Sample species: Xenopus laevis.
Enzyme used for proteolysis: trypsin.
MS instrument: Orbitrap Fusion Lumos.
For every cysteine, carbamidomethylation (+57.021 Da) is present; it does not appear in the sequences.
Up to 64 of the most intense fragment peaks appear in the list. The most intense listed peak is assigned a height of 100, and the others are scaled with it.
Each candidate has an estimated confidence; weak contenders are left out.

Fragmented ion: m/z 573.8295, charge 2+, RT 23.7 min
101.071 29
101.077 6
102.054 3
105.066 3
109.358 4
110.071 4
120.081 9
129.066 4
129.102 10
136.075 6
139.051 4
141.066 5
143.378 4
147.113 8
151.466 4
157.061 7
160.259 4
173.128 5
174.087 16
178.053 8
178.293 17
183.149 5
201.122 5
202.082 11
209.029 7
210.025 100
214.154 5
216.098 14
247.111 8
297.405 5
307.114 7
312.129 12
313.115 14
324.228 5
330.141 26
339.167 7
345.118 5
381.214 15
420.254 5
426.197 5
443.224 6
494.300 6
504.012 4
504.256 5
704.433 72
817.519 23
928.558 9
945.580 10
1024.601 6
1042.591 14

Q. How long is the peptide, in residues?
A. Its length is 10 residues.

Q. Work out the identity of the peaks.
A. 147.113 = y1 +K, 381.214 = y3 +SF, 494.300 = y4 +L, 704.433 = y6 +PL, 817.519 = y7 +L, 945.580 = y8 +Q, 202.082 = b2 +NS, 330.141 = b3 +Q, 443.224 = b4 +L, 129.102 = y1-H2O, 928.558 = y8-NH3, 312.129 = b3-H2O, 313.115 = b3-NH3, 426.197 = b4-NH3, 174.087 = a2, 173.128 = internal LS-CO, 201.122 = internal LS, 216.098 = internal SQ, 324.228 = internal LPL, 101.071 = imm(Q), 120.081 = imm(F)

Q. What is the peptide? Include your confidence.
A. NSQLPLLSFK
Estimated confidence: 0.99

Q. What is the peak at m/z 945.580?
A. The signal at m/z 945.580 corresponds to y8, namely the last 8 residues (QLPLLSFK), charge 1+.

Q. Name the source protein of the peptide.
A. E3 ubiquitin-protein ligase RNF213 isoform X1 (LOC108699444, A0A8J1LJB5), residues 1054 to 1063 (shared; other genes: 2).